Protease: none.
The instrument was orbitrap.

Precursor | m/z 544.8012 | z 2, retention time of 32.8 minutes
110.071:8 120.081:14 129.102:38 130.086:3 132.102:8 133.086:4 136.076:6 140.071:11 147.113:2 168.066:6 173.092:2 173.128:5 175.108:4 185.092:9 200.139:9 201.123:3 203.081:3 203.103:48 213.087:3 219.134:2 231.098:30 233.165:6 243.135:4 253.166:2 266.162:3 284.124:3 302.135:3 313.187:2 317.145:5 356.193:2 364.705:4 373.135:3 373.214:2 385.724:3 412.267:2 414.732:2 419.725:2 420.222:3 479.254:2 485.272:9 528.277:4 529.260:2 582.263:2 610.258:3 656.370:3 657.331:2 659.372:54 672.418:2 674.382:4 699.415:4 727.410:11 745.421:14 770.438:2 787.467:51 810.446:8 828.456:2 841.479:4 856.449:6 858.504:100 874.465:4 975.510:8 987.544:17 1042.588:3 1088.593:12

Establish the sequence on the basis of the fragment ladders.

With a charge of 2+, the precursor at m/z 544.8012 amounts to 1087.588 Da as a neutral molecule.

From the C-terminus, the y series, with water plus one proton (19.018) as its origin:
y1 132.102: +113.084 = L/I
y 659.372: +527.270 = a gap, not read here
y 787.467: +128.095 = K
y 858.504: +71.037 = A
y 987.544: +129.040 = E
Going from the last y ion to the whole peptide (MH+): 101.05 = T

b ladder, read from the N-terminal end, beginning with a proton (1.007):
b2 231.098: +230.091 = a gap that fits E + T, or M + V (order open)
b3 302.135: +71.037 = A
b 699.415: +397.280 = a gap, not read here
b 828.456: +129.041 = E
Difference between MH+ less water and the last b ion: 242.13 = a gap that fits E + L/I, or K + N (order open)

Given the precursor mass, the b ion at 699.415 and the y ion at 659.372 break bonds that are 269.18 apart: a gap that fits L/I + R (order open)
Given the precursor mass, the b ion at 828.456 and the y ion at 132.102 break bonds that are 129.04 apart: E

So far the sequence reads TEAK[269.18]EEL, with masses in place of the unread parts. Each L may be isoleucine.

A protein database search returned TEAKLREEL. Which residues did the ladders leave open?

LR accounts for the 269.18 gap (calc. 269.185).
Calculated mass 1087.587 Da; observed 1087.588 Da.

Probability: 99%
Marked peaks:
m/z 132.102: y1
m/z 200.139: AK internal
m/z 203.103: a2
m/z 213.087: b2-H2O
m/z 231.098: b2
m/z 243.135: y2-H2O
m/z 284.124: b3-H2O
m/z 302.135: b3
m/z 385.724: y6-NH3^2
m/z 414.732: b7^2
m/z 479.254: b8^2
m/z 485.272: y8-H2O^2
m/z 528.277: y4-H2O
m/z 529.260: y4-NH3
m/z 659.372: y5
m/z 699.415: b6
m/z 770.438: y6-NH3
m/z 787.467: y6
m/z 810.446: b7-H2O
m/z 828.456: b7
m/z 841.479: y7-NH3
m/z 858.504: y7
m/z 987.544: y8
m/z 1088.593: precursor